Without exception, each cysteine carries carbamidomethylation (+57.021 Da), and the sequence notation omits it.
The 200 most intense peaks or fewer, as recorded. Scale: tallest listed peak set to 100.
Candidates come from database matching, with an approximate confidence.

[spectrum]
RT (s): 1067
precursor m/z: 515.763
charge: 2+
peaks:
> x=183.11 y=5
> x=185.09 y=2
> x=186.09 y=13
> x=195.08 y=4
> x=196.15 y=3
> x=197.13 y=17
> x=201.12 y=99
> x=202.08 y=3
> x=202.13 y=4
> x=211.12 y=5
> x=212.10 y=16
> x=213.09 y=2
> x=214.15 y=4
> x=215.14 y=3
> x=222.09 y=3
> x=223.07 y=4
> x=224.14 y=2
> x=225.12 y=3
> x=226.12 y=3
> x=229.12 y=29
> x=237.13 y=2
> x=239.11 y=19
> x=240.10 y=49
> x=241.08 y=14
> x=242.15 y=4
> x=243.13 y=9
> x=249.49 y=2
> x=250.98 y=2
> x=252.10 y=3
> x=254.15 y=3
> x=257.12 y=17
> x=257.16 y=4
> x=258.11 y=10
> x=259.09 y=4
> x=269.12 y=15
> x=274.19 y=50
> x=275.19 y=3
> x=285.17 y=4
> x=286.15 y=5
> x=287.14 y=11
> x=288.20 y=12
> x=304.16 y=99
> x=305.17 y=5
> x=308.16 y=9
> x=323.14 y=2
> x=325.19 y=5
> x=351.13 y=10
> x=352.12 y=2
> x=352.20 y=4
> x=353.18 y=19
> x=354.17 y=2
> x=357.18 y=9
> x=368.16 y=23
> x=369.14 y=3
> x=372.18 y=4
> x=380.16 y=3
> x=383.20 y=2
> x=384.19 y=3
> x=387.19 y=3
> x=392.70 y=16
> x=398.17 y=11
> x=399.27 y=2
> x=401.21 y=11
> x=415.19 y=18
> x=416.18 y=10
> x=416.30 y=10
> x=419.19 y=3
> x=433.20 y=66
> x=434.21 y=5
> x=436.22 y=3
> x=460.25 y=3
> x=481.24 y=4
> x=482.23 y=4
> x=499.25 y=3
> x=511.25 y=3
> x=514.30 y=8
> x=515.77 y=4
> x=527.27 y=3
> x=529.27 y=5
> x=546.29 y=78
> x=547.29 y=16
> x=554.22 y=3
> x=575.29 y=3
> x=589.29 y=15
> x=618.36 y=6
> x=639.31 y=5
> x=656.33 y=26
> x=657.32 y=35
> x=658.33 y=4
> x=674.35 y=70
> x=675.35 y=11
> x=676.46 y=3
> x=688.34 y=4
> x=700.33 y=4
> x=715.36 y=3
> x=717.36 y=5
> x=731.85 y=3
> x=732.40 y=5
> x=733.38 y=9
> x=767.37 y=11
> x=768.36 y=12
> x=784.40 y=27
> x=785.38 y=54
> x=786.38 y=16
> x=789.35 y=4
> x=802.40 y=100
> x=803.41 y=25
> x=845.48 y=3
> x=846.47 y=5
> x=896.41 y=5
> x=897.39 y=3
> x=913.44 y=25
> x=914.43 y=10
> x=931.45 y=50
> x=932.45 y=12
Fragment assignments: 304.16 = y2, 433.20 = y3, 546.29 = y4, 674.35 = y5, 802.40 = y6, 931.45 = y7, 229.12 = b2, 357.18 = b3, 286.15 = y2-H2O, 287.14 = y2-NH3, 415.19 = y3-H2O, 416.18 = y3-NH3, 529.27 = y4-NH3, 656.33 = y5-H2O, 657.32 = y5-NH3, 784.40 = y6-H2O, 785.38 = y6-NH3, 392.70 = y6-H2O++, 913.44 = y7-H2O, 914.43 = y7-NH3, 201.12 = a2, 214.15 = internal-QL-CO, 215.14 = internal-LE-CO, 225.12 = internal-LE-H2O, 240.10 = internal-EQ-H2O, 241.08 = internal-EE-H2O, 242.15 = internal-QL, 243.13 = internal-LE, 257.12 = internal-QQ, 258.11 = internal-EQ, 259.09 = internal-EE, 372.18 = internal-LEE, 499.25 = internal-EQQL, 202.13 = a2 iso1, 305.17 = y2 iso1, 434.21 = y3 iso1, 547.29 = y4 iso1, 658.33 = y5-NH3 iso1, 675.35 = y5 iso1, 786.38 = y6-NH3 iso1, 803.41 = y6 iso1, 932.45 = y7 iso1
Interpretation: VEQQLEER (confident, 99%)
Molecular formula: C42H71N13O17; Monoisotopic mass: 1029.5091 Da; Explained intensity: 69%; Backbone bonds with an ion: 6 of 7; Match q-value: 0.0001; Organism: Leishmania mexicana; Precursor neutral mass: 1029.511 Da; Order not shown by the fragments: E7-R8

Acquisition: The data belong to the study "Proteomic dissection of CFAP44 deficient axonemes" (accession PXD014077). This sample is of Leishmania mexicana MHOM/GT/2001/U1103 origin. The sample: strain: MHOM/GT/2001/U1103 Cas9 T7; material: flagellar skeletons (axonemes) of promastigotes; genotype: parental (Cas9 T7); extract: detergent- and salt-insoluble flagellar skeleton fraction. Protein digestion was performed with trypsin. Spectra were acquired by HCD fragmentation; the instrument was Q Exactive.